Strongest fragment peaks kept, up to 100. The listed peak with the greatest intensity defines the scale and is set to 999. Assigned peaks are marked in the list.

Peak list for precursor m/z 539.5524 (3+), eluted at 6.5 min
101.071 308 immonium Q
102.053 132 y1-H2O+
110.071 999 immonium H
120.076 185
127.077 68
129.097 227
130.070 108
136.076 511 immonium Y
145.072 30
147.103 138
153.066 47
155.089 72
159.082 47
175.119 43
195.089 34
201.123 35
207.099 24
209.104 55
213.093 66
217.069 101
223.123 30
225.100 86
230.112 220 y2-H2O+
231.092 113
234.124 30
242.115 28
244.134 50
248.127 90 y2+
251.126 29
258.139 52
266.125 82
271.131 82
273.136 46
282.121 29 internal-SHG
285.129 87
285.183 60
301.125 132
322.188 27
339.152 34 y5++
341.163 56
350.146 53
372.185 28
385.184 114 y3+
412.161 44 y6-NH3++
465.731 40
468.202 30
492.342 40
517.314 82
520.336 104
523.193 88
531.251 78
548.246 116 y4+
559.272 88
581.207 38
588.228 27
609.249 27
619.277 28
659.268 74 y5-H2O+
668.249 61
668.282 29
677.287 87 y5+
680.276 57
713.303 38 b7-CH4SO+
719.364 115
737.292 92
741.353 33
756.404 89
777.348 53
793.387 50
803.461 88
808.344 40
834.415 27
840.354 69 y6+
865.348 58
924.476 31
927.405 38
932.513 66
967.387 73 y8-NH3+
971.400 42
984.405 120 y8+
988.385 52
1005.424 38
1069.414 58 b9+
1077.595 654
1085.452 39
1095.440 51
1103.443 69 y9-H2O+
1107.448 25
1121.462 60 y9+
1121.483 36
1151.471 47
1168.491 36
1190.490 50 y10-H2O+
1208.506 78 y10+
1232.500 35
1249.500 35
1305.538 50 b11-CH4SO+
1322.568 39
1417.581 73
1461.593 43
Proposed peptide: M(+15.99)NFSHGSYEYHQT - 0.99
Modifications: oxidation on M1 | Elemental formula: C70H93N19O24S | Explained intensity: 40% | Cleavages seen: 8 of 12 | Specificity: one end was not made by the enzyme | Order not fixed by the main ion series: M1-F3, G6-S7, Q12-T13

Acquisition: Proteins were digested with trypsin.